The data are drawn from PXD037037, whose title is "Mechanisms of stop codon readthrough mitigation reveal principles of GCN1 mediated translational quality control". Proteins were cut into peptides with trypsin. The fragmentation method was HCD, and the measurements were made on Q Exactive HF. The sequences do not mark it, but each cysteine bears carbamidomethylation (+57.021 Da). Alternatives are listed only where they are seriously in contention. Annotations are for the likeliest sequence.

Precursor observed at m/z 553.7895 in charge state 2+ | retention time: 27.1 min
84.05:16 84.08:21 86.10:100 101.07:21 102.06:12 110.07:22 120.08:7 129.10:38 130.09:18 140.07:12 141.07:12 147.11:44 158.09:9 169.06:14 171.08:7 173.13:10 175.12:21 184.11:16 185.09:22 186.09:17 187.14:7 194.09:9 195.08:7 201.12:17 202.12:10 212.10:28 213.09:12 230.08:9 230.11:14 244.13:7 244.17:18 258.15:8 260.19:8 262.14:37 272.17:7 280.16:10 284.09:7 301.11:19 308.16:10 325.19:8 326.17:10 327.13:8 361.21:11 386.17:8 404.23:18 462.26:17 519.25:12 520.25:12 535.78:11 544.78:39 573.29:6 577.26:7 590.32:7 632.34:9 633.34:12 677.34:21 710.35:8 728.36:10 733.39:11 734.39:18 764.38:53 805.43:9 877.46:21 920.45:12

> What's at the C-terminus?
Lysine, i.e. K.

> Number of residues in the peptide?
Length: 10 residues.

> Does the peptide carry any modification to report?
No.

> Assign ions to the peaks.
Imm-L/I at 86.10 | y7 at 764.38 | y1 at 147.11 | parent-H2O++ at 544.78 | y1-H2O at 129.10 | y2 at 262.14 | b2-H2O at 212.10 | y8 at 877.46 | Imm-K-NH3 at 84.08 | a1 at 101.07 | y6 at 677.34 | y1-NH3 at 130.09 | internal IS at 201.12 | y4 at 462.26 | Imm-Q-NH3 at 84.05 | b2 at 230.11 | b2-NH3 at 213.09 | y3 at 361.21 | a2 at 202.12 | b3-NH3 at 326.17 | internal IS-CO at 173.13 | b7-H2O at 728.36 | b3-H2O at 325.19 | y5 at 590.32 | y2-H2O at 244.13 | y5-NH3 at 573.29

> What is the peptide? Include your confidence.
QTISSQTVDK
P(correct): 99%

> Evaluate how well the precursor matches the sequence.
Computed m/z 553.7880, giving +2.6 ppm error.

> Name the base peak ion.
The peak at m/z 86.10 belongs to Imm-L/I, i.e. the immonium ion of leucine or isoleucine.

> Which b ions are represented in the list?
b2.

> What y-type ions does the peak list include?
y1, y2, y3, y4, y5, y6, y7 and y8.